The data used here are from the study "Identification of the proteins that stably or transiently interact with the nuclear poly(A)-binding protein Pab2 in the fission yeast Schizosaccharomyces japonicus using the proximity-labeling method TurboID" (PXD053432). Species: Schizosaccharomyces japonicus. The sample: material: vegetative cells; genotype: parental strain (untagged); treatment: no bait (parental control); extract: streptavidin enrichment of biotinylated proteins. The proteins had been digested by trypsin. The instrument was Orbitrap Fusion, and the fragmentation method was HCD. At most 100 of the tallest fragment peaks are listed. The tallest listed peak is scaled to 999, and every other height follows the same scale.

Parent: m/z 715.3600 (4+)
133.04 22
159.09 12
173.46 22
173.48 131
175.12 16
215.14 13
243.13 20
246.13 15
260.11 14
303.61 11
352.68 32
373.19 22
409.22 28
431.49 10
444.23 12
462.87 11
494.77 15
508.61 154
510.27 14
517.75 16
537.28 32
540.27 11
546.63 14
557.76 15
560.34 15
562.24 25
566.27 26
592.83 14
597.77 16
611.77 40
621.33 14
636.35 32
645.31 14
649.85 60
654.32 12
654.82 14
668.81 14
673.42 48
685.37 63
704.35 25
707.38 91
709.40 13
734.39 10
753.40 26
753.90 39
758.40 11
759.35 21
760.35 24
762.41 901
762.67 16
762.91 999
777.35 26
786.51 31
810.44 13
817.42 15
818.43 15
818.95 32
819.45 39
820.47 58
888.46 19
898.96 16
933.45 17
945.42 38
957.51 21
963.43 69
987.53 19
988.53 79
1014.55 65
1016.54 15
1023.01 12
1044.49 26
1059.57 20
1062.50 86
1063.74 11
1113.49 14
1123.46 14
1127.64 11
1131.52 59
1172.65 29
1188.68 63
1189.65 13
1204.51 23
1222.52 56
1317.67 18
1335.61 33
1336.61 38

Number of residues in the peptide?
Residue count: 28.

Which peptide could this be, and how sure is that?
EAGVHPGEWVC[+57.0215]IPGAGGGLGHLAVQYAR
Reliability: confident

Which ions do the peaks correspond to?
| m/z | ion |
|---|---|
| 762.91 | y16^2+i |
| 762.41 | y16^2 |
| 508.61 | y16^3 |
| 707.38 | y6 |
| 1062.50 | b10 |
| 963.43 | b9 |
| 1014.55 | y9 |
| 685.37 | y14^2 |
| 649.85 | y13^2 |
| 820.47 | y7 |
| 1222.52 | b11 |
| 611.77 | b11^2 |
| 819.45 | y17^2+i |
| 753.90 | y16-NH3^2 |
| 1336.61 | b12+i |
| 945.42 | b9-H2O |
| 1335.61 | b12 |
| 818.95 | y17^2 |
| 537.28 | y4 |
| 636.35 | y5 |
| 409.22 | y3 |
| 777.35 | b8 |
| 1044.49 | b10-H2O |
| 1204.51 | b11-H2O |
| 133.04 | immonium C(cam) |
| 373.19 | internal VC[+57.0215]I |
| 759.35 | b8-H2O |
| 898.96 | y18^2 |
| 175.12 | y1 |
| 592.83 | y11^2 |
| 260.11 | internal VC[+57.0215] |
| 810.44 | y17-NH3^2 |
| 159.09 | immonium W |
| 1127.64 | y10 |
Apparently also in the isolation window: IESSDLILSVGGLK, charge 2, m/z 715.91; its peaks: b2 243.13, b6 645.31, y7 673.42, y8 786.51, y12 1188.68